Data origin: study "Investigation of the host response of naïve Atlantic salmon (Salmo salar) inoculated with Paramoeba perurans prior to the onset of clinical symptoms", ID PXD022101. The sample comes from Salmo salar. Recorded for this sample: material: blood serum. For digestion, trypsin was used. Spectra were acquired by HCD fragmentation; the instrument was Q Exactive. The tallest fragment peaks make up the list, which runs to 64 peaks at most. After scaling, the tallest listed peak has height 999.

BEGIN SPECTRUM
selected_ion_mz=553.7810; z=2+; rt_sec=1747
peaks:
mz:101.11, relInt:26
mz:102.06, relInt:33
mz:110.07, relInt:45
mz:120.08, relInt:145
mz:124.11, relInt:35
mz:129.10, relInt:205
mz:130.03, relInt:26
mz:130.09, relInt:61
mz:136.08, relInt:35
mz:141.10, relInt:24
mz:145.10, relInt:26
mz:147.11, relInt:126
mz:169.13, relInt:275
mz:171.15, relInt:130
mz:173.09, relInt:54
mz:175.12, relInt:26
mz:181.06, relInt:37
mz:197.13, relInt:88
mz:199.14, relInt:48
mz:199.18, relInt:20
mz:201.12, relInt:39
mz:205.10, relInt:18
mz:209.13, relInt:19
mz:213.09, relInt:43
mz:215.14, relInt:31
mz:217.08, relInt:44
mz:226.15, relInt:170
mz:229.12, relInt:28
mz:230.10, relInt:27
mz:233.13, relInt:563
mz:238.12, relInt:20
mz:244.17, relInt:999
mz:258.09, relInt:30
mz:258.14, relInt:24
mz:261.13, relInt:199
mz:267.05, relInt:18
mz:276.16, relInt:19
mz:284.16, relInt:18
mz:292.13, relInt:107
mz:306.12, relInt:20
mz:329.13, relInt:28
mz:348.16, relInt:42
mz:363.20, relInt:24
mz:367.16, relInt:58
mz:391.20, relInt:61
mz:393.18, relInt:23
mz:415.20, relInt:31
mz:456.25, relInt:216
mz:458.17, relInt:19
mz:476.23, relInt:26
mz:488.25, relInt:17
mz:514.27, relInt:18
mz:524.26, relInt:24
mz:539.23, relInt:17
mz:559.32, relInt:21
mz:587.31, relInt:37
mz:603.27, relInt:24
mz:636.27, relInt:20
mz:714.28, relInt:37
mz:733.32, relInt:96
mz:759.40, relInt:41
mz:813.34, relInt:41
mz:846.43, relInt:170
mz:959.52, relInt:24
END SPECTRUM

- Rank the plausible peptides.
  #1 M[Oxidation]LSGFVPDPK: 0.99

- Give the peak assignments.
  147.11 y(1)
244.17 y(2)
456.25 y(4)
846.43 y(8)
959.52 y(9)
261.13 b(2)
348.16 b(3)
129.10 y(1)-H2O
130.09 y(1)-NH3
226.15 y(2)-H2O
197.13 b(2)-CH4SO
284.16 b(3)-CH4SO
488.25 b(5)-CH4SO
233.13 a(2)
201.12 int LS
205.10 int GF
213.09 int PD
258.14 int LSG
292.13 int SGF
391.20 int SGFV
101.11 imm. K
120.08 imm. F

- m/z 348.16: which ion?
  The ion at m/z 348.16 is b(3), corresponding to the first 3 residues (MLS), charge 1+.

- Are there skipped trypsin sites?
  None were missed.